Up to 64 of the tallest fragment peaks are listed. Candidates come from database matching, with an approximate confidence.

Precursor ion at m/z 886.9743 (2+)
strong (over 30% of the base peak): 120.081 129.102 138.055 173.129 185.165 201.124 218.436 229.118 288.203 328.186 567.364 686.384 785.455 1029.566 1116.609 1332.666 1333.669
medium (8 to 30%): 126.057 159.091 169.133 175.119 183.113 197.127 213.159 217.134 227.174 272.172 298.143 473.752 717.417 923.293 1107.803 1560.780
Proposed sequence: VIDISESPFVPATELR
Conf.: 99%
Mods: none | Formula: C80H129N19O26 | Explained intensity: 69% | Precursor neutral mass: 1771.934 Da
Ion assignments:
mz,ion
175.119,y1
288.203,y2
686.384,y6
785.455,y7
1029.566,y9
1116.609,y10
1332.666,y12
1560.780,y14
213.159,b2
328.186,b3
185.165,a2
169.133,internal-VP-CO
173.129,internal-IS-CO
183.113,internal-IS-H2O
197.127,internal-VP
201.124,internal-IS
229.118,internal-ID
120.081,F immonium
1333.669,y12 M+1

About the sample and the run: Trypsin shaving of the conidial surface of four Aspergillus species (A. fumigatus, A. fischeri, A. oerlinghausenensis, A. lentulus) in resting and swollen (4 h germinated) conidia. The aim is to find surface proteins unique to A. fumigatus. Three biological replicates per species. Recorded for this sample: material: conidial surface peptides (trypsin shaving); medium: potato dextrose agar. Proteins were proteolysed with trypsin. The instrument was Q Exactive HF.